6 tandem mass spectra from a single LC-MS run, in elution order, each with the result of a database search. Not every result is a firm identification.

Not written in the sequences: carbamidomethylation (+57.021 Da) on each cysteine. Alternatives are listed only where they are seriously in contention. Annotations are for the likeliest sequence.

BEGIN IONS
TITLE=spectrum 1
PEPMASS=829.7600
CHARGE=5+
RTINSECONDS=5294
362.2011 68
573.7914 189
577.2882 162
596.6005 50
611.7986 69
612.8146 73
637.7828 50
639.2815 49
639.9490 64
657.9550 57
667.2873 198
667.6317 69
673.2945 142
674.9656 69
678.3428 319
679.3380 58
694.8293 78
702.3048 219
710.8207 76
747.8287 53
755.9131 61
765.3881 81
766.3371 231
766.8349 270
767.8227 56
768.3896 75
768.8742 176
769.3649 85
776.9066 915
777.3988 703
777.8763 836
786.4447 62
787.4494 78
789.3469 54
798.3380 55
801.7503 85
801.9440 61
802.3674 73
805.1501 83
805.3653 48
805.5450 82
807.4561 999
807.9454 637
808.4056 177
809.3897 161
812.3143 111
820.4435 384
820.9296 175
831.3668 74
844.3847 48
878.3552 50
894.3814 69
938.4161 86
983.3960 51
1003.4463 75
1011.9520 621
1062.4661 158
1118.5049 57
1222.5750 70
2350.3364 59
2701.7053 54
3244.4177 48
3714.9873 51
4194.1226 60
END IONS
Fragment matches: 362.2011: y4, 577.2882: y6, 678.3428: y7, 938.4161: y9, 1011.9520: y19(2+), 674.9656: y19(3+), 1062.4661: y20(2+), 766.3371: y34(5+), 1003.4463: y19-NH3(2+)
Candidate: [+42.0106]-M[+15.9949]QVDQEEPHVEEQQQQTPAENKAESEEMETSQAGSK
How sure: 0.60
Observed mass: 4143.764 Da

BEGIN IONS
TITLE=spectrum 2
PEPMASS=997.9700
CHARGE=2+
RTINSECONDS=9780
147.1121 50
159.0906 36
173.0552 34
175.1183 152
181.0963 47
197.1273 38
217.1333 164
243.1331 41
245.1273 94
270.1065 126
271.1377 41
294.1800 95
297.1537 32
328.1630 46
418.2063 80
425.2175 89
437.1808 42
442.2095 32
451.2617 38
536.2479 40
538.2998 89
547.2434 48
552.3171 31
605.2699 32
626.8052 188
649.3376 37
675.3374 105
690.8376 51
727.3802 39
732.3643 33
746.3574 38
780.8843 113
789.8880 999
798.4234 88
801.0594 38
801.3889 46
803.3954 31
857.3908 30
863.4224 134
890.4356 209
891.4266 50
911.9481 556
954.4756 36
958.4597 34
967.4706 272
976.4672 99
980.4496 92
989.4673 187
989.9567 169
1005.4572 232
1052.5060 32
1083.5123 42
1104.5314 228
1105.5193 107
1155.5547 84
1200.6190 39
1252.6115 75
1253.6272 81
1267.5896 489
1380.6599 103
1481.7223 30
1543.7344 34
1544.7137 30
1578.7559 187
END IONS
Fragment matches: 175.1183: y1, 418.2063: y3, 547.2434: y4, 675.3374: y5, 803.3954: y6, 890.4356: y7, 1005.4572: y8, 1104.5314: y9, 1267.5896: y10, 1380.6599: y11, 690.8376: y11(2+), 1481.7223: y12, 1578.7559: y13, 789.8880: y13(2+), 863.4224: y14(2+), 911.9481: y15(2+), 173.0552: b1, 270.1065: b2, 891.4266: b7, 1105.5193: b9, 732.3643: y12-H2O(2+), 780.8843: y13-H2O(2+), 989.4673: prec-NH3(2+), 217.1333: internal-PF-CO, 245.1273: internal-PF
Candidate: [+43.0058]-EPFPTIYVDSQKENER
How sure: 0.99
Mods: carbamylation on the N-terminus | Molecular formula: C87H131N23O31 | Theoretical neutral mass: 1993.9381 Da | Bonds covered: 14 of 15 | Observed mass: 1993.925 Da

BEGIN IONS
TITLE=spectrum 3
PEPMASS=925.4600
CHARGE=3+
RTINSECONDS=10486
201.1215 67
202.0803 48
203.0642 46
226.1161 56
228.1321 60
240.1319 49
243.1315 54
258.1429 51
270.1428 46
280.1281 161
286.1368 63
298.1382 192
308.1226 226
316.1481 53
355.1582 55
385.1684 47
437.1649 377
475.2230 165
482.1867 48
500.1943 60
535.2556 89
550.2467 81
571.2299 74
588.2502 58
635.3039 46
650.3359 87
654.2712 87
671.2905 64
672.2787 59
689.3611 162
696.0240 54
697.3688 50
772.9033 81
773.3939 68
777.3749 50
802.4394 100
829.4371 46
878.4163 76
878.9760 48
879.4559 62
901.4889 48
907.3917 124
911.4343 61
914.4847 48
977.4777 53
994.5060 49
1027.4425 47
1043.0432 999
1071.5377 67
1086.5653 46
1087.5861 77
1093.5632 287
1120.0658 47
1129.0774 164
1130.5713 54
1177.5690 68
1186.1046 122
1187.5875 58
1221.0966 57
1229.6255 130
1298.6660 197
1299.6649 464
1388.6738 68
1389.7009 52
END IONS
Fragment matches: 535.2556: y4, 777.3749: y6, 878.4163: y7, 977.4777: y8, 1388.6738: y13, 772.9033: y14(2+), 829.4371: y15(2+), 878.9760: y16(2+), 914.4847: y17(2+), 994.5060: y18(2+), 1043.0432: y19(2+), 1093.5632: y20(2+), 1129.0774: y21(2+), 1186.1046: y22(2+), 1229.6255: y23(2+), 203.0642: b2, 316.1481: b3, 588.2502: b6, 1120.0658: b22(2+), 258.1429: y2-H2O, 1130.5713: y10-NH3, 1187.5875: y11-NH3, 1177.5690: y22-NH3(2+), 1221.0966: y23-NH3(2+), 298.1382: b3-H2O, 385.1684: b4-H2O, 500.1943: b5-NH3, 571.2299: b6-NH3, 671.2905: b7-H2O, 672.2787: b7-NH3, 201.1215: internal-SL, 202.0803: internal-SN, 228.1321: internal-GAV, 243.1315: internal-LE, 270.1428: internal-ATP
Candidate: DSLSNATPCAVLRPSGAVVTLECVEK picked at isotope +1
How sure: 0.90
Mods: only the fixed ones | Molecular formula: C116H197N33O41S2 | Theoretical neutral mass: 2772.3786 Da | Bonds covered: 16 of 25 | Observed mass: 2773.358 Da (M+1 peak)

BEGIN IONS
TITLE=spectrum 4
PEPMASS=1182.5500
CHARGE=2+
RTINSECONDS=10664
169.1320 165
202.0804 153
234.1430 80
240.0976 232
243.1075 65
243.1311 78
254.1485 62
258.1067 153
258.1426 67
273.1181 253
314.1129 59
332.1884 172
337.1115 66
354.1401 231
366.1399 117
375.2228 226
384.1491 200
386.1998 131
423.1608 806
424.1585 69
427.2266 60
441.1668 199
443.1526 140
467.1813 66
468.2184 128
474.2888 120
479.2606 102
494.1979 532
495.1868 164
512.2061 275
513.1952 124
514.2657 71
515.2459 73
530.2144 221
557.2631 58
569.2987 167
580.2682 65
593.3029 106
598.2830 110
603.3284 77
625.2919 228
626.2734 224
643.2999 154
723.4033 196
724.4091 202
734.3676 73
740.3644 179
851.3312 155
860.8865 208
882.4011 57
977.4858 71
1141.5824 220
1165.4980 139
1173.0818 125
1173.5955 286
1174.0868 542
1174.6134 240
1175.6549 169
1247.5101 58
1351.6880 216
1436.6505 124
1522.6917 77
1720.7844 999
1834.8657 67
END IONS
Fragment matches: 375.2228: y3, 474.2888: y4, 603.3284: y5, 734.3676: y6, 1522.6917: y13, 1720.7844: y15, 860.8865: y15(2+), 258.1067: b2, 530.2144: b5, 643.2999: b6, 740.3644: b7, 258.1426: y2-H2O, 240.0976: b2-H2O, 354.1401: b3-H2O, 441.1668: b4-H2O, 512.2061: b5-H2O, 513.1952: b5-NH3, 625.2919: b6-H2O, 626.2734: b6-NH3, 273.1181: internal-NSA, 386.1998: internal-NSAL
Candidate: EQNSALPTSSQDEELMEVVEK picked at isotope +1
How sure: 0.90
Mods: none | Molecular formula: C97H159N25O41S | Theoretical neutral mass: 2362.0846 Da | Bonds covered: 9 of 20 | Observed mass: 2363.085 Da (M+1 peak)

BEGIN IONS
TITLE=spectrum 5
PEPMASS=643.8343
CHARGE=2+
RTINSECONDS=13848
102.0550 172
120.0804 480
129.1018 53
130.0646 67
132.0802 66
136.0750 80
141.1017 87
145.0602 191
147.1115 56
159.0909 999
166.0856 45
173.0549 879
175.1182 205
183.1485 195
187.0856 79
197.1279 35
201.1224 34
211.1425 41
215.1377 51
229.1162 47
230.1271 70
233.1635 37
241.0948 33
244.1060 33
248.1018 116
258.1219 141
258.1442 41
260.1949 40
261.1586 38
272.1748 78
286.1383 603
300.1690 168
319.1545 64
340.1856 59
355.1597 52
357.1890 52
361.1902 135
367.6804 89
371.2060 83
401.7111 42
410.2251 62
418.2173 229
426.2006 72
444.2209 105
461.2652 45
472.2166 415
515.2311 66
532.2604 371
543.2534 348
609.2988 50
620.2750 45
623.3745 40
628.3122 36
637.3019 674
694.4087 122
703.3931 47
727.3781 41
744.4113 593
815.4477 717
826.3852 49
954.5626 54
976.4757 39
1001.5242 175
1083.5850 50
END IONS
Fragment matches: 175.1182: y1, 418.2173: y3, 532.2604: y4, 744.4113: y6, 815.4477: y7, 1001.5242: y8, 173.0549: b1, 286.1383: b2, 472.2166: b3, 543.2534: b4, 515.2311: y4-NH3, 628.3122: y5-NH3, 727.3781: y6-NH3, 145.0602: a1, 258.1442: a2, 444.2209: a3, 230.1271: internal-WA-CO, 244.1060: internal-GW, 258.1219: internal-WA, 272.1748: internal-LW-CO, 300.1690: internal-LW, 357.1890: internal-WAV, 371.2060: internal-LWA, 102.0550: imm E, 159.0909: imm W
Candidate: [+43.0058]-ELWAVLNGWR
How sure: 0.99
Mods: carbamylation on the N-terminus | Molecular formula: C60H87N17O15 | Theoretical neutral mass: 1285.6568 Da | Bonds covered: 7 of 9 | Observed mass: 1285.654 Da

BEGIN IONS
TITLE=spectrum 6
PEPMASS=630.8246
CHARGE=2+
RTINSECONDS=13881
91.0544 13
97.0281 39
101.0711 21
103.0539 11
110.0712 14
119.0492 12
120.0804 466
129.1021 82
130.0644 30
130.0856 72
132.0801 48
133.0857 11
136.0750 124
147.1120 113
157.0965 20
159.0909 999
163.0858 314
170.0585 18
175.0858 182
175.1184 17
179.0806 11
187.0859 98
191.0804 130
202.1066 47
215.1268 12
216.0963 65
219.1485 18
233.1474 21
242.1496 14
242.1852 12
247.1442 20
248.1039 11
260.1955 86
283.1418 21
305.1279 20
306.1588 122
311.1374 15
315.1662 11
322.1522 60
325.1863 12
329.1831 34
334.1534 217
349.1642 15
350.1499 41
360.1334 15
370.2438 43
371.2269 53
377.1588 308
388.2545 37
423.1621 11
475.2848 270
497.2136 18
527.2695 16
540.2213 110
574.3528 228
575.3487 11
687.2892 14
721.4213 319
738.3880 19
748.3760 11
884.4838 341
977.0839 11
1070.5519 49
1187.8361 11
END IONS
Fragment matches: 147.1120: y1, 260.1955: y2, 388.2545: y3, 475.2848: y4, 574.3528: y5, 721.4213: y6, 884.4838: y7, 1070.5519: y8, 191.0804: b1, 377.1588: b2, 540.2213: b3, 687.2892: b4, 129.1021: y1-H2O, 130.0856: y1-NH3, 242.1852: y2-H2O, 370.2438: y3-H2O, 371.2269: y3-NH3, 527.2695: y8-NH3(2+), 163.0858: a1, 349.1642: a2, 216.0963: internal-SQ, 219.1485: internal-FV-CO, 242.1496: internal-QL, 247.1442: internal-FV, 283.1418: internal-YF-CO, 311.1374: internal-YF, 315.1662: internal-VSQ, 322.1522: internal-WY-CO, 329.1831: internal-SQL, 350.1499: internal-WY, 497.2136: internal-WYF, 101.0711: imm Q, 120.0804: imm F, 136.0750: imm Y, 159.0909: imm W
Candidate: [+43.0058]-FWYFVSQLK
How sure: 0.99
Mods: carbamylation on the N-terminus | Molecular formula: C64H85N13O14 | Theoretical neutral mass: 1259.6339 Da | Bonds covered: 8 of 8 | Observed mass: 1259.635 Da

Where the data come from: The specimen is from Homo sapiens. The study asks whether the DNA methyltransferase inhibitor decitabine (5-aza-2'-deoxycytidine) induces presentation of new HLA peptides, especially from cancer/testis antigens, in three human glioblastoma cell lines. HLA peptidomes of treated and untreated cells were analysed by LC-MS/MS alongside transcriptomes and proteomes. Sample conditions: material: glioblastoma cell line cells. Fragmentation: HCD.